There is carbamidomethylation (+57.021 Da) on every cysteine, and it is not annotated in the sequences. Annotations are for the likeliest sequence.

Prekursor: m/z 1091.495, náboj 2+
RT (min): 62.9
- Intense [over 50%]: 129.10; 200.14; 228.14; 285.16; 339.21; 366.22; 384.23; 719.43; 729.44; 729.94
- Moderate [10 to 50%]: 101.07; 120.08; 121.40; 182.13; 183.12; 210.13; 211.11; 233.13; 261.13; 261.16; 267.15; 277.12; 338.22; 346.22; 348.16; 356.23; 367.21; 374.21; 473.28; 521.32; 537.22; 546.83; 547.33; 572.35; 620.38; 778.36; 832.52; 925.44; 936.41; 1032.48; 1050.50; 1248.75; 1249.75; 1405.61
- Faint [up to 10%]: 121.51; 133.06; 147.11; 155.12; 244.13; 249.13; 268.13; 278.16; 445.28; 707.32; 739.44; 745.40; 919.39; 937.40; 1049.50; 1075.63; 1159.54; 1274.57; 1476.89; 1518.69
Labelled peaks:
101.07	Q immonium
120.08	F immonium
129.10	y1-H2O
147.11	y1
249.13	a2
261.13	y2-NH3
277.12	b2
278.16	y2
348.16	b3
707.32	y5
778.36	y6
925.44	y7
1159.54	y9
1274.57	y10
1405.61	y11
1518.69	y12
Sequence: FEATSQIMDYAFANWEMK [0.90]
PTMs: none | Explained intensity: 14% | Bonds covered: 11 of 17 | From protein: serine-type D-Ala-D-Ala carboxypeptidase (RAK27_15080, A0AAW9K5Y1) | Location: 297-314 | Precursor neutral mass: 2180.975 Da | Order not shown by the fragments: F1-E2, T4-Q6, Y10-A11, N14-E16

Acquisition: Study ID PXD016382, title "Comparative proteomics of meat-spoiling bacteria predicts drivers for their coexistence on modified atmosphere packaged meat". Recorded for this sample: material: bacterial cells; medium: meat simulation medium; time: exponential growth phase. Proteins were digested with trypsin. Fragmentation by HCD; spectra measured on Q Exactive HF-X.